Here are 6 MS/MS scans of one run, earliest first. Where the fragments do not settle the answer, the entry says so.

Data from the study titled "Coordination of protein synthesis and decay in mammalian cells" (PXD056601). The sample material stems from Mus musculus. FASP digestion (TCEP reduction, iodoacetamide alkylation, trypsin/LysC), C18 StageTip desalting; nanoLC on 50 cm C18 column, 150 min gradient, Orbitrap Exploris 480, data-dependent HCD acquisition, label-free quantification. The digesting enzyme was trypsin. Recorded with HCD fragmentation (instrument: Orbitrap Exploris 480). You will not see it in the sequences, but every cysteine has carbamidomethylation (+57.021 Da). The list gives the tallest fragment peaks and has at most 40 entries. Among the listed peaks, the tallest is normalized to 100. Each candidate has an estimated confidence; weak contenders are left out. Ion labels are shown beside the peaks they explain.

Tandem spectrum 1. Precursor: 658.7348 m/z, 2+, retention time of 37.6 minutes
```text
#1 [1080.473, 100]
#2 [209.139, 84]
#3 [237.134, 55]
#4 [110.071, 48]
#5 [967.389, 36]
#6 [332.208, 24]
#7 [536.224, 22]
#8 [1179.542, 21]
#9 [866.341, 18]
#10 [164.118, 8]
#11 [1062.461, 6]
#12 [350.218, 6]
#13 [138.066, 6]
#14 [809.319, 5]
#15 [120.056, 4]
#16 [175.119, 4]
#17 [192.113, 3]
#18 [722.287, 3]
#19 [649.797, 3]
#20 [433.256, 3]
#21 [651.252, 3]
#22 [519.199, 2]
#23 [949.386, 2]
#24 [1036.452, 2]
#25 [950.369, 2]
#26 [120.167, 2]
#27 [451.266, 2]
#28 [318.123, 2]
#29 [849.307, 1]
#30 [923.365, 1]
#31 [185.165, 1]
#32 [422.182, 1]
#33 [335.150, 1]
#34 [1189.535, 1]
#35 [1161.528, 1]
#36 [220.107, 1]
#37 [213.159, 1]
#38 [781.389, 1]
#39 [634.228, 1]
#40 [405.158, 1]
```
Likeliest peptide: none found
Observed mass: 1315.455 Da
Part of the spectrum fits: HVLTGSADNSCR/2 at m/z 658.80, with y1 175.119, b2 237.134, y2 335.150, b3 350.218, y3 422.182, b4 451.266, y4 536.224, y5 651.252, y6 722.287, b8 781.389, y7 809.319, y8 866.341, y9 967.389, y10 1080.473, y11 1179.542

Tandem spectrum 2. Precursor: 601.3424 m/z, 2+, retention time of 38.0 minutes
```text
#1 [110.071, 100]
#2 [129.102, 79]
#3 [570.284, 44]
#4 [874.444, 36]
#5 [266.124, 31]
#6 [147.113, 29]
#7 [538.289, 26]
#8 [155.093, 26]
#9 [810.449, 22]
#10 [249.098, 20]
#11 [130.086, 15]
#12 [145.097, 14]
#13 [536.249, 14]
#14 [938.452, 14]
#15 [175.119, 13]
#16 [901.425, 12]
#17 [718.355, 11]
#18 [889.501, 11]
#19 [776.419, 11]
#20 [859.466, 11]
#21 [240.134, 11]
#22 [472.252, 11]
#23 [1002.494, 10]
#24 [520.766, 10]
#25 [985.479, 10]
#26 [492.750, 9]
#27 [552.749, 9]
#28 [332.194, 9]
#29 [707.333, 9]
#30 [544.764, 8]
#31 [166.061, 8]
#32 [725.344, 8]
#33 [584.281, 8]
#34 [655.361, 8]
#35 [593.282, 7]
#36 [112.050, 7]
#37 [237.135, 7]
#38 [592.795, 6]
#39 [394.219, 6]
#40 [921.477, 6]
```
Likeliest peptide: unidentified
Observed mass: 1200.670 Da

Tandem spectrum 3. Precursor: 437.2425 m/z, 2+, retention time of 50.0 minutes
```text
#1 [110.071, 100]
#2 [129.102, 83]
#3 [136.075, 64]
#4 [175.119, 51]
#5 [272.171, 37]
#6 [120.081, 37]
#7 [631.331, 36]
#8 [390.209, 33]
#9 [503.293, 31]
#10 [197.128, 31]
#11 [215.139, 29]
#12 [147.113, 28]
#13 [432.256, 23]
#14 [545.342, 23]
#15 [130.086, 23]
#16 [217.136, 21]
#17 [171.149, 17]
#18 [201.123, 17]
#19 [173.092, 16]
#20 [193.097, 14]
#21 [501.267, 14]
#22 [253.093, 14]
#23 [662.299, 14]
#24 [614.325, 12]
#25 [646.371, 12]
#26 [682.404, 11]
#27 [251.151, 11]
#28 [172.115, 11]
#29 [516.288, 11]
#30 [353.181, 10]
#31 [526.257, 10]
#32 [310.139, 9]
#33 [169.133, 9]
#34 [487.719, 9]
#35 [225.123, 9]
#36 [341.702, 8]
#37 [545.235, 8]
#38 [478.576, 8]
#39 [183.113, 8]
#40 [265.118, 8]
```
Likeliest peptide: no reliable match
Observed mass: 872.470 Da

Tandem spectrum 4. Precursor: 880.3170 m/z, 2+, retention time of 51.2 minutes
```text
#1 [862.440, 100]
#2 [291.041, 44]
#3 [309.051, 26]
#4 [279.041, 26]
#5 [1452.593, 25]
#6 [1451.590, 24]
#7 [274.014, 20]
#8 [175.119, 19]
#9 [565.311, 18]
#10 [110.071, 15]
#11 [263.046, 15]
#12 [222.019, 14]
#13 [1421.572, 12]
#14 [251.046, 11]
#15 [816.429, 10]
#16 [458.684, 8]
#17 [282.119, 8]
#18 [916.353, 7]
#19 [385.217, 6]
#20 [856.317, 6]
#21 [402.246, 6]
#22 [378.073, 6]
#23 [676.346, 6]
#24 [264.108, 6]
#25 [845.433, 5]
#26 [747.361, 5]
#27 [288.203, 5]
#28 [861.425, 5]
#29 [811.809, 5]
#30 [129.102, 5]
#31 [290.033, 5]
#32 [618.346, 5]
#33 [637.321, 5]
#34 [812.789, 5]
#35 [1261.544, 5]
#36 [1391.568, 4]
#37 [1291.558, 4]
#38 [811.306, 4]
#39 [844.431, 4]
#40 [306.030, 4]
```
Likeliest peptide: not identified
Observed mass: 1758.619 Da

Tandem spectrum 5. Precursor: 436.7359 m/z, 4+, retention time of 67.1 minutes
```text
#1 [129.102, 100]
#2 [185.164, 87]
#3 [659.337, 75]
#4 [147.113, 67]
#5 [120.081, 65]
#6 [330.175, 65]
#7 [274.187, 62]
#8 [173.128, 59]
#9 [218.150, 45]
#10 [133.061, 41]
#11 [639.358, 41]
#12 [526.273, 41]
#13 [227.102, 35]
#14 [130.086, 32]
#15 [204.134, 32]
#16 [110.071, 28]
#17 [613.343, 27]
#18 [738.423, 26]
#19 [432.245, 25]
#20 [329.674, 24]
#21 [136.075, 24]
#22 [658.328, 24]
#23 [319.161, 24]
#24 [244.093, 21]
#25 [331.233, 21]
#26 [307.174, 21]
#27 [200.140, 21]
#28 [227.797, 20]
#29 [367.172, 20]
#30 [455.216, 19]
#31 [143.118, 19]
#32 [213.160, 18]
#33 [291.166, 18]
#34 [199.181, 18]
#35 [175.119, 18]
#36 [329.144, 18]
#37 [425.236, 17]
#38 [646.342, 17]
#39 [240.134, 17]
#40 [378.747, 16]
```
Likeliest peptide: unassigned
Observed mass: 1742.914 Da

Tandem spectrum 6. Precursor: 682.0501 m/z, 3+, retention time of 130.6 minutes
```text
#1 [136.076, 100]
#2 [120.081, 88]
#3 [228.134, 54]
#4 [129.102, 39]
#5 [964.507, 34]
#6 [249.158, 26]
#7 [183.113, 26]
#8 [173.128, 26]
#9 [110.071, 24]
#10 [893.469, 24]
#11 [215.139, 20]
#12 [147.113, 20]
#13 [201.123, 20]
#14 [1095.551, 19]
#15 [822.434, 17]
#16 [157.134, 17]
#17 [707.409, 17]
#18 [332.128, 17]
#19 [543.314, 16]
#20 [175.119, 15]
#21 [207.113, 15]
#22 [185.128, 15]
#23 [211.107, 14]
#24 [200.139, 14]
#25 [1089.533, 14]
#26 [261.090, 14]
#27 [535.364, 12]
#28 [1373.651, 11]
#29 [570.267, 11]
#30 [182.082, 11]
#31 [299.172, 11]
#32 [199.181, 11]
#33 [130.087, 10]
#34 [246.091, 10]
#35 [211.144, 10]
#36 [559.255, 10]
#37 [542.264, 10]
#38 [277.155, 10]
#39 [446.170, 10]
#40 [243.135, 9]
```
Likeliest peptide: not identified
Observed mass: 2043.128 Da
Part of the spectrum fits: LNMEAINYMAADGDFKIK/3 at m/z 682.00, with y1 147.113, b2 228.134, y4 535.364, b5 559.255, y6 707.409, y7 822.434, y8 893.469, y9 964.507, y10 1095.551